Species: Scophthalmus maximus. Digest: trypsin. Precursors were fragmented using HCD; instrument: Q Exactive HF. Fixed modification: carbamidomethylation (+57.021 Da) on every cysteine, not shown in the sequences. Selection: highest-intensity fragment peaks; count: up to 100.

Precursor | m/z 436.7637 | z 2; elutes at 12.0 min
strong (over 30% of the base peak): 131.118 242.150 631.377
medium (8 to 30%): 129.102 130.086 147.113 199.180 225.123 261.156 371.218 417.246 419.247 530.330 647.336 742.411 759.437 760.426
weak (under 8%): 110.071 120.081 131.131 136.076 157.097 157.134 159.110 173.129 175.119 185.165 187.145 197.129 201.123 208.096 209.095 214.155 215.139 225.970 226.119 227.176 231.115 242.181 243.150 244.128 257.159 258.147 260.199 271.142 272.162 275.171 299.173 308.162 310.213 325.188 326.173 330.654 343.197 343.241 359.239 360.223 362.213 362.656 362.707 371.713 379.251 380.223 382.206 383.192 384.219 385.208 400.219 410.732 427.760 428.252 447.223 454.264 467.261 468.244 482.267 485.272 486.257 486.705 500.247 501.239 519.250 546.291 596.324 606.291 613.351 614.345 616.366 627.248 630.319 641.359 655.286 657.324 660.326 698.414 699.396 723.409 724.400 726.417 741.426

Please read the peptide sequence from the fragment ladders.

A neutral mass of 871.513 Da follows from the precursor at m/z 436.7637 with charge 2+.

y series (read from the C-terminus; start 19.018, water plus a proton):
y1 147.113: +128.095 = K
y2 261.156: +114.043 = N
y3 360.223: +99.067 = V
y4 417.246: +57.023 = G
y5 530.330: +113.084 = L/I
y6 631.377: +101.047 = T
y7 759.437: +128.060 = Q
MH+ minus the last y ion: 113.08 = L/I

In the b series, reading runs from the N-terminus and begins at a proton (1.007):
b2 242.150: +241.143 = a gap (could be L/I + Q, in either order)
b3 343.197: +101.047 = T
b ion 726.417: +383.220 = an unassigned stretch
From the final b ion to the full peptide (MH+, water subtracted): 128.09 = K

The match is the peptide LQTLGVNK. Its calculated mass is 871.513 Da. The masses do not tell L from I, so that choice is not read from the ladders.

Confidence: very high, 99%
Annotated peaks: 129.102: y1-H2O, 130.086: y1-NH3, 147.113: y1, 157.097: int GV, 187.145: int TL-CO, 197.129: int TL-H2O, 214.155: a2, 215.139: int TL, 225.123: b2-NH3, 242.150: b2, 244.128: y2-NH3, 261.156: y2, 271.142: int GVN, 272.162: int TLG, 325.188: b3-H2O, 326.173: b3-NH3, 343.197: b3, 360.223: y3, 371.218: y7-H2O++, 380.223: y7++, 400.219: y4-NH3, 417.246: y4, 427.760: parent-H2O++, 428.252: parent-NH3++, 530.330: y5, 614.345: y6-NH3, 631.377: y6, 726.417: b7, 741.426: y7-H2O, 742.411: y7-NH3, 759.437: y7